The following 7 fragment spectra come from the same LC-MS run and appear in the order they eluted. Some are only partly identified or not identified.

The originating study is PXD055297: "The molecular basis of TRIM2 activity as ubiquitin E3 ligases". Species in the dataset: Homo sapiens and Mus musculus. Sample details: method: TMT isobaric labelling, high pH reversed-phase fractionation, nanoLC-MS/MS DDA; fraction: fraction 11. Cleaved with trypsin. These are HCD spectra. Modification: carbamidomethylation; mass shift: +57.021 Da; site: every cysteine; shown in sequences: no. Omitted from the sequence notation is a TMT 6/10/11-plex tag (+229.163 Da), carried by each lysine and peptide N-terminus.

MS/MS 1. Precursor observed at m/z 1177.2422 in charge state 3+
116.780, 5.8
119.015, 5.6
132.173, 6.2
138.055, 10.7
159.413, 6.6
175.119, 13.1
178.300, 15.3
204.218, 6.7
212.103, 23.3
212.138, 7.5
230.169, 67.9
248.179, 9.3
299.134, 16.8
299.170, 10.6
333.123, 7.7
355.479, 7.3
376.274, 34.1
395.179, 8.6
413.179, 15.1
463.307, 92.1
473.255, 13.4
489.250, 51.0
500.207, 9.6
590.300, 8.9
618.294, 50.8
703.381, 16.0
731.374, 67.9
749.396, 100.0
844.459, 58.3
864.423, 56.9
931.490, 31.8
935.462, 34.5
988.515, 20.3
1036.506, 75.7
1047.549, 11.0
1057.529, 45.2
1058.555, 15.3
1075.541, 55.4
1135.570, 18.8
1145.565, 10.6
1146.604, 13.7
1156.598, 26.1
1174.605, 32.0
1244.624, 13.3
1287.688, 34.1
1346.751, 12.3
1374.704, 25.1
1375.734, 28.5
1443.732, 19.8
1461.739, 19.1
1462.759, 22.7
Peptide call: GSDELLSGSVLSSPNSNMSGM[Oxidation]VVTAN[Deamidated]GNDSK - about even, 50%; else GSDELLSGSVLSSPNSNM[Oxidation]SGMVVTAN[Deamidated]GNDSK - about even, 45%
Too few site-determining ions to place the modification firmly.
Measured neutral mass: 3528.705 Da
Annotated peaks (top candidate):
116.780, 5.8 ?
119.015, 5.6 ?
132.173, 6.2 ?
138.055, 10.7 ?
159.413, 6.6 ?
175.119, 13.1 ?
178.300, 15.3 ?
204.218, 6.7 ?
212.103, 23.3 int PN
212.138, 7.5 ?
230.169, 67.9 tag ion
248.179, 9.3 ?
299.134, 16.8 int SPN
299.170, 10.6 ?
333.123, 7.7 int SNM
355.479, 7.3 ?
376.274, 34.1 y1
395.179, 8.6 ?
413.179, 15.1 int PNSN
463.307, 92.1 y2
473.255, 13.4 ?
489.250, 51.0 b3
500.207, 9.6 ?
590.300, 8.9 a4
618.294, 50.8 b4
703.381, 16.0 a5
731.374, 67.9 b5
749.396, 100.0 y5
844.459, 58.3 b6
864.423, 56.9 y6
931.490, 31.8 b7
935.462, 34.5 y7
988.515, 20.3 b8
1036.506, 75.7 y8
1047.549, 11.0 a9
1057.529, 45.2 b9-H2O
1058.555, 15.3 ?
1075.541, 55.4 b9
1135.570, 18.8 y9
1145.565, 10.6 ?
1146.604, 13.7 ?
1156.598, 26.1 b10-H2O
1174.605, 32.0 b10
1244.624, 13.3 ?
1287.688, 34.1 b11
1346.751, 12.3 ?
1374.704, 25.1 y12-CH4SO
1375.734, 28.5 ?
1443.732, 19.8 b13-H2O
1461.739, 19.1 y13-CH4SO
1462.759, 22.7 ?

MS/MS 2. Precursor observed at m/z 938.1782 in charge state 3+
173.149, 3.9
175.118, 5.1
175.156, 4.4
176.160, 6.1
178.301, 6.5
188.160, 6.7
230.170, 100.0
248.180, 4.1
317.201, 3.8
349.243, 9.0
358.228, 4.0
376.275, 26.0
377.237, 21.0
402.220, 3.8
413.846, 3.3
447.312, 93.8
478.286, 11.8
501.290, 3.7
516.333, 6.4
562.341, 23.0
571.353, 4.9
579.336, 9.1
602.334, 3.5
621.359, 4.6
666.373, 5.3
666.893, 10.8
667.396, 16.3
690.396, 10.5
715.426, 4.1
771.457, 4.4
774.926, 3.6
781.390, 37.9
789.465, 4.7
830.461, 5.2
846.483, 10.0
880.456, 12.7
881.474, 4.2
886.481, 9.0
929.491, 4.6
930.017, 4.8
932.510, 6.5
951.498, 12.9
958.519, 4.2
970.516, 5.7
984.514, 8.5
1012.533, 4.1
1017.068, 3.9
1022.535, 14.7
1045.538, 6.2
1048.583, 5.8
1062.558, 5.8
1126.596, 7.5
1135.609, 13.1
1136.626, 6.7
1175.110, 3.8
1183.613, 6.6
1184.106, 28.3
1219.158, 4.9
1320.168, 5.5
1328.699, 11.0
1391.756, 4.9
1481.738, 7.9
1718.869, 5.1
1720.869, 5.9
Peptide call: FTTSDVAAIETDKEGVQN[Deamidated]AK - almost certain, 99%
Modified residues: deamidation on N18
Measured neutral mass: 2811.513 Da
Annotated peaks:
173.149, 3.9 ?
175.118, 5.1 ?
175.156, 4.4 ?
176.160, 6.1 ?
178.301, 6.5 ?
188.160, 6.7 ?
230.170, 100.0 tag ion
248.180, 4.1 ?
317.201, 3.8 ?
349.243, 9.0 a1
358.228, 4.0 ?
376.275, 26.0 y1
377.237, 21.0 b1
402.220, 3.8 ?
413.846, 3.3 ?
447.312, 93.8 y2
478.286, 11.8 b2
501.290, 3.7 ?
516.333, 6.4 ?
562.341, 23.0 y3
571.353, 4.9 ?
579.336, 9.1 b3
602.334, 3.5 int DKE
621.359, 4.6 ?
666.373, 5.3 b4
666.893, 10.8 y8++
667.396, 16.3 y8++ isotope
690.396, 10.5 y4
715.426, 4.1 ?
771.457, 4.4 ?
774.926, 3.6 y10++
781.390, 37.9 b5
789.465, 4.7 y5
830.461, 5.2 y11-H2O++
846.483, 10.0 y6
880.456, 12.7 b6
881.474, 4.2 ?
886.481, 9.0 ?
929.491, 4.6 ?
930.017, 4.8 ?
932.510, 6.5 parent-NH3+++
951.498, 12.9 b7
958.519, 4.2 ?
970.516, 5.7 ?
984.514, 8.5 ?
1012.533, 4.1 b15++
1017.068, 3.9 ?
1022.535, 14.7 b8
1045.538, 6.2 ?
1048.583, 5.8 ?
1062.558, 5.8 ?
1126.596, 7.5 ?
1135.609, 13.1 b9
1136.626, 6.7 ?
1175.110, 3.8 b18-NH3++
1183.613, 6.6 b18++
1184.106, 28.3 ?
1219.158, 4.9 ?
1320.168, 5.5 ?
1328.699, 11.0 ?
1391.756, 4.9 ?
1481.738, 7.9 ?
1718.869, 5.1 ?
1720.869, 5.9 ?

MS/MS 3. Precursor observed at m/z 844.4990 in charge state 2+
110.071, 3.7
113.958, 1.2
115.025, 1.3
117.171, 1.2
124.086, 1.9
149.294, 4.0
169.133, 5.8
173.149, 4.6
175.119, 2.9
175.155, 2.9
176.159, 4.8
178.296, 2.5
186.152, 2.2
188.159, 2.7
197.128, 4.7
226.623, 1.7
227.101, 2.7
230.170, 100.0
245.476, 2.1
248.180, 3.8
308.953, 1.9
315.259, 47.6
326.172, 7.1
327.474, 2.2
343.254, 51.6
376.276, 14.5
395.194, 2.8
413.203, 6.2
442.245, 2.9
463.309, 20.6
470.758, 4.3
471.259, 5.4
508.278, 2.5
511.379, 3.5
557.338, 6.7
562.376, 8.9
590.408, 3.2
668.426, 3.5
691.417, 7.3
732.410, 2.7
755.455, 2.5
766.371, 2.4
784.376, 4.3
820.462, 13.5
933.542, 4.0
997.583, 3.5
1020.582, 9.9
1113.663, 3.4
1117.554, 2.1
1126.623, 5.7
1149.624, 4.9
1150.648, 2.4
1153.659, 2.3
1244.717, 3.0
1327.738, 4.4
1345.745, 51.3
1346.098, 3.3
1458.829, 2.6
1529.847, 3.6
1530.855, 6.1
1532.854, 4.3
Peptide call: IPVESIEEVSK - almost certain, 99%
Modified residues: only the fixed ones
Measured neutral mass: 1686.983 Da
Annotated peaks:
110.071, 3.7 ?
113.958, 1.2 ?
115.025, 1.3 ?
117.171, 1.2 ?
124.086, 1.9 ?
149.294, 4.0 ?
169.133, 5.8 int PV-CO
173.149, 4.6 ?
175.119, 2.9 ?
175.155, 2.9 ?
176.159, 4.8 ?
178.296, 2.5 ?
186.152, 2.2 ?
188.159, 2.7 ?
197.128, 4.7 int PV
226.623, 1.7 ?
227.101, 2.7 ?
230.170, 100.0 tag ion
245.476, 2.1 ?
248.180, 3.8 ?
308.953, 1.9 ?
315.259, 47.6 a1
326.172, 7.1 int PVE
327.474, 2.2 ?
343.254, 51.6 b1
376.276, 14.5 y1
395.194, 2.8 ?
413.203, 6.2 int PVES
442.245, 2.9 ?
463.309, 20.6 y2
470.758, 4.3 ?
471.259, 5.4 ?
508.278, 2.5 ?
511.379, 3.5 a3
557.338, 6.7 ?
562.376, 8.9 y3
590.408, 3.2 ?
668.426, 3.5 b4
691.417, 7.3 y4
732.410, 2.7 ?
755.455, 2.5 b5
766.371, 2.4 ?
784.376, 4.3 ?
820.462, 13.5 y5
933.542, 4.0 y6
997.583, 3.5 b7
1020.582, 9.9 y7
1113.663, 3.4 ?
1117.554, 2.1 ?
1126.623, 5.7 b8
1149.624, 4.9 y8
1150.648, 2.4 ?
1153.659, 2.3 ?
1244.717, 3.0 ?
1327.738, 4.4 y10-H2O
1345.745, 51.3 y10
1346.098, 3.3 ?
1458.829, 2.6 ?
1529.847, 3.6 ?
1530.855, 6.1 ?
1532.854, 4.3 ?

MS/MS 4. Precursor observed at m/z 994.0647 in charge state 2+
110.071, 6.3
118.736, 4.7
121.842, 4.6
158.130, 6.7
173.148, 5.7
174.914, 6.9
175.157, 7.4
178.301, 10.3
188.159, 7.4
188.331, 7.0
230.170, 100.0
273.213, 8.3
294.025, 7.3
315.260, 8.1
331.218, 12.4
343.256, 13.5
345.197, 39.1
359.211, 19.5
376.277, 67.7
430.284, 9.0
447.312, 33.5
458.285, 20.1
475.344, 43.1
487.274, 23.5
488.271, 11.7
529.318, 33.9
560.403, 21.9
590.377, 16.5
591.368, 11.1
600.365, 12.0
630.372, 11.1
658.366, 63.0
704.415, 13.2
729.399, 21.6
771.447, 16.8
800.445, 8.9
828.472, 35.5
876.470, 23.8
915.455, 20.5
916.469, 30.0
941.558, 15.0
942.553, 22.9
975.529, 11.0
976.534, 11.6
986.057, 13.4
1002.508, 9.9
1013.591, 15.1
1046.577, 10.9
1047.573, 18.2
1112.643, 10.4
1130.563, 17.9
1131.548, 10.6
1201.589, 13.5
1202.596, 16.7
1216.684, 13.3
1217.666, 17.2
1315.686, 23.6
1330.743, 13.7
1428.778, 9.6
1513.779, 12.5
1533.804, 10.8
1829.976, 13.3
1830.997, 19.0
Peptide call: DLAEIGIAVGN[Deamidated]NDVK - more likely than not, 80%; else DLAEIGIAVGNN[Deamidated]DVK - less likely, 5%; else anything else - less likely, 15%
Too few site-determining ions to place the modification firmly.
Measured neutral mass: 1986.115 Da
Annotated peaks (top candidate):
110.071, 6.3 ?
118.736, 4.7 ?
121.842, 4.6 ?
158.130, 6.7 ?
173.148, 5.7 ?
174.914, 6.9 ?
175.157, 7.4 ?
178.301, 10.3 ?
188.159, 7.4 ?
188.331, 7.0 ?
230.170, 100.0 tag ion
273.213, 8.3 ?
294.025, 7.3 ?
315.260, 8.1 ?
331.218, 12.4 ?
343.256, 13.5 ?
345.197, 39.1 b1
359.211, 19.5 ?
376.277, 67.7 y1
430.284, 9.0 a2
447.312, 33.5 ?
458.285, 20.1 b2
475.344, 43.1 y2
487.274, 23.5 ?
488.271, 11.7 y7++
529.318, 33.9 b3
560.403, 21.9 ?
590.377, 16.5 y3
591.368, 11.1 ?
600.365, 12.0 ?
630.372, 11.1 a4
658.366, 63.0 b4
704.415, 13.2 y4
729.399, 21.6 ?
771.447, 16.8 b5
800.445, 8.9 ?
828.472, 35.5 b6
876.470, 23.8 y6
915.455, 20.5 ?
916.469, 30.0 ?
941.558, 15.0 b7
942.553, 22.9 ?
975.529, 11.0 y7
976.534, 11.6 y7 isotope
986.057, 13.4 ?
1002.508, 9.9 ?
1013.591, 15.1 ?
1046.577, 10.9 y8
1047.573, 18.2 ?
1112.643, 10.4 ?
1130.563, 17.9 ?
1131.548, 10.6 ?
1201.589, 13.5 ?
1202.596, 16.7 ?
1216.684, 13.3 y10
1217.666, 17.2 ?
1315.686, 23.6 ?
1330.743, 13.7 ?
1428.778, 9.6 ?
1513.779, 12.5 ?
1533.804, 10.8 ?
1829.976, 13.3 ?
1830.997, 19.0 ?

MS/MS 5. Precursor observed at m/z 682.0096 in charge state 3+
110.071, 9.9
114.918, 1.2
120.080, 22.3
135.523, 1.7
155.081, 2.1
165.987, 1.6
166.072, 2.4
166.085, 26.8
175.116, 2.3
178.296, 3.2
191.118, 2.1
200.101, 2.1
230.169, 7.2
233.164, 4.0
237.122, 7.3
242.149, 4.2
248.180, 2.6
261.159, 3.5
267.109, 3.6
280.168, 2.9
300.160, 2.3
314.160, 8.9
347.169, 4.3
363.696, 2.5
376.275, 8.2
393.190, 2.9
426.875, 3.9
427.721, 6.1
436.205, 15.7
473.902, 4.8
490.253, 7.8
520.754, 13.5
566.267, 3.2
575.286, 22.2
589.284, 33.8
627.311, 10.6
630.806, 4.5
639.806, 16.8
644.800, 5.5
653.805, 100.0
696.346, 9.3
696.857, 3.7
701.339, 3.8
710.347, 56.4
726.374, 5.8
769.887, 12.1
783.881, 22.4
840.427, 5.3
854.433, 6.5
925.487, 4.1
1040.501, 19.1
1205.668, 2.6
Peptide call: MEHVQADHELFLQAF - almost certain, 99%
Modified residues: only the fixed ones
Measured neutral mass: 2043.007 Da
Annotated peaks:
110.071, 9.9 imm. H
114.918, 1.2 ?
120.080, 22.3 imm. F
135.523, 1.7 ?
155.081, 2.1 ?
165.987, 1.6 ?
166.072, 2.4 ?
166.085, 26.8 y1
175.116, 2.3 ?
178.296, 3.2 ?
191.118, 2.1 ?
200.101, 2.1 int QA
230.169, 7.2 tag ion
233.164, 4.0 int LF-CO
237.122, 7.3 y2
242.149, 4.2 int LQ
248.180, 2.6 ?
261.159, 3.5 int LF
267.109, 3.6 int EH
280.168, 2.9 ?
300.160, 2.3 ?
314.160, 8.9 b3++
347.169, 4.3 y3-H2O
363.696, 2.5 b4++
376.275, 8.2 ?
393.190, 2.9 ?
426.875, 3.9 ?
427.721, 6.1 b5++
436.205, 15.7 ?
473.902, 4.8 ?
490.253, 7.8 b2
520.754, 13.5 b7++
566.267, 3.2 ?
575.286, 22.2 ?
589.284, 33.8 b8++
627.311, 10.6 b3
630.806, 4.5 ?
639.806, 16.8 ?
644.800, 5.5 b9-H2O++
653.805, 100.0 b9++
696.346, 9.3 ?
696.857, 3.7 ?
701.339, 3.8 b10-H2O++
710.347, 56.4 b10++
726.374, 5.8 b4
769.887, 12.1 ?
783.881, 22.4 b11++
840.427, 5.3 b12++
854.433, 6.5 b5
925.487, 4.1 ?
1040.501, 19.1 b7
1205.668, 2.6 ?

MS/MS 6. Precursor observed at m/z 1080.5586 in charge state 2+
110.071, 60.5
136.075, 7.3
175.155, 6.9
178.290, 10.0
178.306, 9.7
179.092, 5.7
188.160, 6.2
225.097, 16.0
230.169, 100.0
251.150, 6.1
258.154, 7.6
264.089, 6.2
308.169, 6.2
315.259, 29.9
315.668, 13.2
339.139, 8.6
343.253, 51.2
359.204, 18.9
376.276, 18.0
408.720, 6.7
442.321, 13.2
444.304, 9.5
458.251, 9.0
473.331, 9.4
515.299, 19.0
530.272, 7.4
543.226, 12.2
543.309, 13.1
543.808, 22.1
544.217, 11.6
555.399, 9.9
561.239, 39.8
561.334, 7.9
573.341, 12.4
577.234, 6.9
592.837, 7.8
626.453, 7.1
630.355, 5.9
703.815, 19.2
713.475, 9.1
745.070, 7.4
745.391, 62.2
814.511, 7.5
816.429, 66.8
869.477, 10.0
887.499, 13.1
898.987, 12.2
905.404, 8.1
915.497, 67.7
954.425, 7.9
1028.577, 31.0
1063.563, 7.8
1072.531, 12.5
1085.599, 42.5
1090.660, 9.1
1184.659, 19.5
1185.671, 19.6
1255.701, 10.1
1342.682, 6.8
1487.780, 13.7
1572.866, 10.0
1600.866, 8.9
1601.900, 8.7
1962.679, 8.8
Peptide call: ITEGDAVIGVASSGLHSNGF - almost certain, 99%
Modified residues: only the fixed ones
Measured neutral mass: 2159.103 Da
Annotated peaks:
110.071, 60.5 imm. H
136.075, 7.3 ?
175.155, 6.9 ?
178.290, 10.0 ?
178.306, 9.7 ?
179.092, 5.7 ?
188.160, 6.2 ?
225.097, 16.0 int HS
230.169, 100.0 tag ion
251.150, 6.1 int LH
258.154, 7.6 ?
264.089, 6.2 ?
308.169, 6.2 int GLH
315.259, 29.9 a1
315.668, 13.2 ?
339.139, 8.6 int HSN
343.253, 51.2 b1
359.204, 18.9 ?
376.276, 18.0 ?
408.720, 6.7 ?
442.321, 13.2 ?
444.304, 9.5 b2
458.251, 9.0 ?
473.331, 9.4 ?
515.299, 19.0 ?
530.272, 7.4 ?
543.226, 12.2 y5-H2O
543.309, 13.1 ?
543.808, 22.1 ?
544.217, 11.6 y5-NH3
555.399, 9.9 ?
561.239, 39.8 y5
561.334, 7.9 ?
573.341, 12.4 b3
577.234, 6.9 ?
592.837, 7.8 ?
626.453, 7.1 ?
630.355, 5.9 b4
703.815, 19.2 ?
713.475, 9.1 ?
745.070, 7.4 ?
745.391, 62.2 b5
814.511, 7.5 ?
816.429, 66.8 b6
869.477, 10.0 ?
887.499, 13.1 a7
898.987, 12.2 ?
905.404, 8.1 y9
915.497, 67.7 b7
954.425, 7.9 ?
1028.577, 31.0 b8
1063.563, 7.8 ?
1072.531, 12.5 ?
1085.599, 42.5 b9
1090.660, 9.1 ?
1184.659, 19.5 b10
1185.671, 19.6 b10 isotope
1255.701, 10.1 b11
1342.682, 6.8 ?
1487.780, 13.7 ?
1572.866, 10.0 ?
1600.866, 8.9 ?
1601.900, 8.7 ?
1962.679, 8.8 ?

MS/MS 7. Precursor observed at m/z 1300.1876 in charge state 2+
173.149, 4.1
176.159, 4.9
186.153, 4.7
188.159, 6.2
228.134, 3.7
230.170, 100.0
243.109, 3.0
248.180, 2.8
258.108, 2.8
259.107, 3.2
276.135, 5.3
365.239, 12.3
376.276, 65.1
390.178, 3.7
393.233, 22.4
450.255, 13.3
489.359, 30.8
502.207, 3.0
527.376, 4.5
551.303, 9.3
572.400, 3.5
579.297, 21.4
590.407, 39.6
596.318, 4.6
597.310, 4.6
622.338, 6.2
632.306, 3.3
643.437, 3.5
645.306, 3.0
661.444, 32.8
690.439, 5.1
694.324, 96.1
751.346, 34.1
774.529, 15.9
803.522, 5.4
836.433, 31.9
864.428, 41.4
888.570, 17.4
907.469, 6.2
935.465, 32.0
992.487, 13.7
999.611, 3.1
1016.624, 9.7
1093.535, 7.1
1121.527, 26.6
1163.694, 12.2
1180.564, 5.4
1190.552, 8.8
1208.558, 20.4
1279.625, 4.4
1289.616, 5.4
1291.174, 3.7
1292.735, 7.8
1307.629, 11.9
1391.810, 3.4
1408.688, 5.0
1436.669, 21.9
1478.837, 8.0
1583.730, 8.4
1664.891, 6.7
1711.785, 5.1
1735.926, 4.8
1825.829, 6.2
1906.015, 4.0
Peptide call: YGEDGLAGESVEFQNLATLK - almost certain, 99%
Modified residues: only the fixed ones
Measured neutral mass: 2598.361 Da
Annotated peaks:
173.149, 4.1 ?
176.159, 4.9 ?
186.153, 4.7 ?
188.159, 6.2 ?
228.134, 3.7 int NL
230.170, 100.0 tag ion
243.109, 3.0 int QN
248.180, 2.8 ?
258.108, 2.8 int AGE
259.107, 3.2 ?
276.135, 5.3 int FQ
365.239, 12.3 a1
376.276, 65.1 y1
390.178, 3.7 int FQN
393.233, 22.4 b1
450.255, 13.3 b2
489.359, 30.8 y2
502.207, 3.0 ?
527.376, 4.5 ?
551.303, 9.3 a3
572.400, 3.5 y3-H2O
579.297, 21.4 b3
590.407, 39.6 y3
596.318, 4.6 ?
597.310, 4.6 ?
622.338, 6.2 ?
632.306, 3.3 ?
643.437, 3.5 y4-H2O
645.306, 3.0 ?
661.444, 32.8 y4
690.439, 5.1 ?
694.324, 96.1 b4
751.346, 34.1 b5
774.529, 15.9 y5
803.522, 5.4 ?
836.433, 31.9 a6
864.428, 41.4 b6
888.570, 17.4 y6
907.469, 6.2 a7
935.465, 32.0 b7
992.487, 13.7 b8
999.611, 3.1 y7-NH3
1016.624, 9.7 y7
1093.535, 7.1 a9
1121.527, 26.6 b9
1163.694, 12.2 y8
1180.564, 5.4 a10
1190.552, 8.8 b10-H2O
1208.558, 20.4 b10
1279.625, 4.4 ?
1289.616, 5.4 b11-H2O
1291.174, 3.7 parent-H2O++
1292.735, 7.8 y9
1307.629, 11.9 b11
1391.810, 3.4 y10
1408.688, 5.0 ?
1436.669, 21.9 b12
1478.837, 8.0 y11
1583.730, 8.4 b13
1664.891, 6.7 y13
1711.785, 5.1 b14
1735.926, 4.8 y14
1825.829, 6.2 b15
1906.015, 4.0 ?